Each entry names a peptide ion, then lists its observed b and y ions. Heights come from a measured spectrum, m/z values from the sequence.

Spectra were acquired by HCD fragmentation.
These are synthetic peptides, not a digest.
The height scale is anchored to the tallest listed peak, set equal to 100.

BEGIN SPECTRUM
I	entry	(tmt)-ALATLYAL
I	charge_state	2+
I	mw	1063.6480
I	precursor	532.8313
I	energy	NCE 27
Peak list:
132.102, 12 [y1]; 203.139, 28 [y2]; 366.202, 5 [y3]
485.328, 3 [b3]; 586.376, 22 [b4]; 699.460, 100 [b5]
862.524, 43 [b6]; 933.561, 10 [b7]
END SPECTRUM

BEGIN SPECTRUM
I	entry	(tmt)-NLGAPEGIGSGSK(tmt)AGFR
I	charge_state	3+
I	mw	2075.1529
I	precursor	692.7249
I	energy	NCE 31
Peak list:
175.119, 59 [y1]; 344.213, 46 [b1]; 379.209, 7 [y3]
447.772, 5 [y6++]; 450.246, 6 [y4]; 457.297, 38 [b2]
476.282, 14 [y7++]; 514.319, 20 [b3]; 519.798, 11 [y8++]
548.309, 30 [y9++]; 585.356, 97 [b4]; 604.851, 10 [y10++]
633.362, 95 [y11++]; 746.409, 97 [y13++]; 781.928, 21 [y14++]
810.439, 100 [y15++]; 811.451, 71 [b6]; 813.964, 19 [b13++]
849.483, 8 [b14++]; 866.981, 59 [y16++]; 868.473, 54 [b7]
877.994, 13 [b15++]; 951.528, 56 [b16++]; 981.557, 13 [b8]
1038.589, 17 [y8]; 1095.611, 29 [y9]; 1265.716, 9 [y11]
1491.812, 14 [y13]
END SPECTRUM

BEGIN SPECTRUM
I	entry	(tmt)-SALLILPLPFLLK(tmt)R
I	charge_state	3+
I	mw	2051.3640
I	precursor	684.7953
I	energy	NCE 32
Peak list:
175.119, 12 [y1]; 388.239, 12 [b2]; 501.323, 38 [b3]
501.837, 50 [y6++]; 606.905, 88 [y8++]; 614.407, 62 [b4]
663.447, 38 [y9++]; 719.989, 25 [y10++]; 727.492, 100 [b5]
776.531, 25 [y11++]; 833.073, 12 [y12++]; 840.576, 88 [b6]
868.592, 12 [y13++]; 939.633, 25 [b13++]; 1002.666, 75 [y6]
1050.712, 12 [b8]; 1212.803, 62 [y8]
END SPECTRUM

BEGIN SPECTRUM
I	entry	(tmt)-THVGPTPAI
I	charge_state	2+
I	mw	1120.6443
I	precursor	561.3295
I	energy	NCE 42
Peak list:
132.102, 3 [y1]; 203.139, 12 [y2]; 300.192, 33 [y3]
312.687, 39 [b4++]; 331.218, 21 [b1]; 361.213, 5 [b5++]
401.239, 1 [y4]; 411.737, 6 [b6++]; 460.264, 3 [b7++]
468.277, 100 [b2]; 567.345, 46 [b3]; 624.367, 52 [b4]
721.419, 3 [b5]; 822.467, 6 [b6]
END SPECTRUM

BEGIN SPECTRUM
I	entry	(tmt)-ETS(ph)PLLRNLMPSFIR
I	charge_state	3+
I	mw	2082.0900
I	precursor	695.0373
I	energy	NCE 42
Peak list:
175.119, 100 [y1]; 288.203, 6 [y2]; 310.182, 4 [y5++]
359.213, 28 [b1]; 435.271, 6 [y3]; 460.260, 11 [b2]
522.303, 6 [y4]; 567.316, 8 [y9++]; 610.816, 4 [b8++]
619.356, 60 [y5]; 623.858, 11 [y10++]; 627.259, 2 [b3]
680.400, 2 [y11++]; 728.927, 45 [y12++]; 732.878, 5 [b10++]
750.397, 23 [y6]; 837.396, 4 [b5]; 863.481, 16 [y7]
977.524, 22 [y8]
END SPECTRUM

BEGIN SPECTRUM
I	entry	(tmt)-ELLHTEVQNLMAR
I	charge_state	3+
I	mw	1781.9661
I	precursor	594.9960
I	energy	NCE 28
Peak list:
175.119, 18 [y1]; 361.724, 73 [b4++]; 377.197, 9 [y3]
412.247, 55 [b5++]; 472.297, 18 [b2]; 476.769, 73 [b6++]
490.281, 9 [y4]; 526.303, 27 [b7++]; 585.381, 100 [b3]
590.332, 55 [b8++]; 599.803, 9 [y10++]; 604.324, 36 [y5]
647.354, 9 [b9++]; 703.896, 9 [b10++]; 722.440, 18 [b4]
732.382, 45 [y6]; 831.451, 36 [y7]; 960.493, 27 [y8]
1061.541, 27 [y9]
END SPECTRUM

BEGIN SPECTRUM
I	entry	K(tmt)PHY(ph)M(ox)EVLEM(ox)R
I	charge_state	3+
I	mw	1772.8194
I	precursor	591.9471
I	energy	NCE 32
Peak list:
175.119, 9 [y1]; 296.692, 19 [b3++]; 322.154, 9 [y2]
418.207, 12 [b4++]; 455.318, 100 [b2]; 491.725, 4 [b5++]
556.246, 7 [b6++]; 564.281, 9 [y4]; 605.780, 6 [b7++]
660.262, 36 [y9++]; 662.322, 5 [b8++]; 663.349, 3 [y5]
708.788, 4 [y10++]; 726.843, 4 [b9++]; 792.392, 4 [y6]
1182.457, 4 [y8]
END SPECTRUM

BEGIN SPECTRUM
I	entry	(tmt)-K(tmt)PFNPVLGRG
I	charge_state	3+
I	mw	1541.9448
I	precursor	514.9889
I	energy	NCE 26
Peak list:
289.162, 4 [y3]; 294.218, 80 [b1++]; 299.687, 8 [y6++]
342.744, 5 [b2++]; 402.246, 9 [y4]; 416.278, 24 [b3++]
473.300, 100 [b4++]; 478.769, 22 [y9++]; 501.314, 11 [y5]
521.826, 12 [b5++]; 571.360, 45 [b6++]; 587.428, 38 [b1]
598.367, 67 [y6]; 627.902, 30 [b7++]; 656.413, 9 [b8++]
712.410, 29 [y7]; 859.478, 8 [y8]; 945.592, 4 [b4]
956.531, 88 [y9]
END SPECTRUM